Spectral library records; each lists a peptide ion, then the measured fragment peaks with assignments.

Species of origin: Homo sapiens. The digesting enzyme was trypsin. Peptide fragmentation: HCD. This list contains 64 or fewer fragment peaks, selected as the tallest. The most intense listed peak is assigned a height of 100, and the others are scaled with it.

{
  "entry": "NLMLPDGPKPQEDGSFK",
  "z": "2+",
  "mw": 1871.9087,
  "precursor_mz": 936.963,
  "ions": [[120.081,9,"F immonium"],[129.102,12,"y1-H2O"],[130.086,7,"y1-NH3"],[147.113,14,"y1"],[159.092,5],[200.139,63,"a2"],[211.108,6,"b2-NH3"],[213.087,4,"internal PD"],[217.137,9,"internal LM-CO"],[226.155,9,"internal PK"],[228.134,100,"b2"],[245.132,7,"internal LM"],[247.144,4],[270.108,5,"internal PDG"],[271.177,4],[283.177,8,"internal GPK"],[294.180,9,"y2"],[326.171,3,"internal LPD"],[331.180,13,"a3"],[333.191,4],[341.164,4,"b3-H2O"],[342.148,5,"b3-NH3"],[359.175,94,"b3"],[420.224,6,"y4-H2O"],[434.242,3],[438.234,18,"y4"],[470.188,4,"internal PQED"],[472.257,7,"b4"],[477.245,5],[495.255,20,"internal PDGPK"],[553.261,7,"y5"],[595.296,11,"y11++"],[608.339,4],[652.806,4,"y12++"],[661.820,4],[682.300,4,"y6"],[692.326,4,"y13-H2O++"],[692.828,6,"y13-NH3++"],[701.335,40,"y13++"],[752.352,4],[757.878,13,"y14++"],[823.400,8,"y15++"],[849.399,5],[889.398,4,"y8-H2O"],[907.415,49,"y8"],[964.438,15],[1035.497,4],[1062.475,3],[1090.464,3],[1108.488,9],[1132.556,8,"y10"],[1171.559,5],[1189.584,44,"y11"],[1227.544,3],[1255.552,8],[1273.546,5],[1304.616,9,"y12"],[1305.587,6],[1383.656,15,"y13-H2O"],[1401.663,97,"y13"],[1402.811,4],[1514.752,10,"y14"],[1515.712,6],[1645.749,7]]
}
Confidence: confident

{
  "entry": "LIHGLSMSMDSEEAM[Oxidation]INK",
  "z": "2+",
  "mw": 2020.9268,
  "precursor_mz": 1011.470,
  "ions": [[110.071,31,"H immonium"],[129.102,12,"y1-H2O"],[147.112,5,"y1"],[195.087,19,"internal HG"],[226.118,9],[244.128,7,"y2-NH3"],[251.151,4,"internal IH"],[261.155,31,"y2"],[290.161,4],[308.171,14,"internal IHG"],[336.165,12],[346.222,15,"b3-H2O"],[364.233,64,"b3"],[374.238,18,"y3"],[395.204,4,"internal HGLS"],[421.255,35,"b4"],[457.278,7,"y4-CH4SO"],[506.343,10,"a5"],[521.274,10,"y4"],[528.317,4,"y5-CH4SO"],[534.338,35,"b5"],[592.311,14,"y5"],[603.366,7,"b6-H2O"],[621.376,13,"b6"],[622.367,3],[638.254,4],[715.817,7,"b13++"],[721.358,4,"y6"],[734.404,12,"b7-H2O"],[752.409,8,"b7"],[821.434,3,"b8-H2O"],[839.437,3,"b8"],[859.339,4],[866.386,59,"y16-CH4SO++"],[873.436,4],[889.384,4,"y16-H2O++"],[898.385,100,"y16++"],[937.422,10,"y8"],[960.415,3],[970.957,9],[979.467,35,"parent-CH4SO++"],[979.972,46,"parent-CH4SO++ isotope"],[1002.463,14,"parent-H2O++"],[1052.453,8,"y9"],[1053.472,3],[1085.501,10,"b10"],[1172.528,3,"b11"],[1183.500,4,"y10"],[1206.527,9,"y11-CH4SO"],[1227.680,4],[1228.669,4],[1270.528,18,"y11"],[1401.557,15,"y12"],[1424.597,16,"y13-CH4SO"],[1430.631,4,"b13"],[1431.618,8],[1488.606,26,"y13"],[1501.632,7],[1594.702,10,"y15-CH4SO"],[1601.668,8,"y14"],[1648.703,8,"b15"],[1658.703,25,"y15"],[1761.755,3],[1762.805,3]]
}
Confidence: confident

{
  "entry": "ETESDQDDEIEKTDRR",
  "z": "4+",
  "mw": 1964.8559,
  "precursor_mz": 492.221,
  "ions": [[101.071,14,"Q immonium"],[102.055,100,"a1"],[110.072,19],[112.087,6,"R-NH3 immonium"],[115.050,11],[126.055,12],[129.102,74],[130.050,13],[130.086,10],[133.061,16],[140.071,74],[147.113,9],[157.061,23],[158.081,10],[166.114,28,"y2++"],[167.081,19],[168.066,8],[171.076,25],[175.072,19,"internal SD-CO"],[175.119,40,"y1"],[181.061,11],[185.056,8,"internal SD-H2O"],[185.092,53],[195.076,26],[199.072,20,"internal ES-H2O"],[200.140,8],[203.066,17,"internal SD"],[203.102,25,"a2"],[213.087,33,"b2-H2O"],[215.139,10],[217.082,13,"internal ES"],[227.067,8,"internal DE-H2O"],[231.098,12,"b2"],[244.094,11,"internal DQ"],[245.077,8,"internal DE"],[313.209,8,"y2-H2O"],[314.099,7],[314.193,8,"y2-NH3"],[324.121,15],[331.220,44,"y2"],[338.199,23,"y5++"],[342.094,7,"internal DDE-H2O"],[343.521,12],[360.104,7,"internal DDE"],[393.714,9,"y6-H2O++"],[402.719,27,"y6++"],[457.547,9],[459.262,45,"y7++"],[462.894,20],[463.220,47],[495.562,11],[514.780,17,"y8-H2O++"],[523.784,38,"y8++"],[572.291,10,"y9-H2O++"],[581.296,65,"y9++"],[629.802,10,"y10-H2O++"],[630.298,12,"y10-NH3++"],[638.811,53,"y10++"],[685.822,11],[693.835,11,"y11-H2O++"],[694.327,48,"y11-NH3++"],[702.842,19,"y11++"],[760.352,10,"y12++"],[803.870,9,"y13++"]]
}
Confidence: confident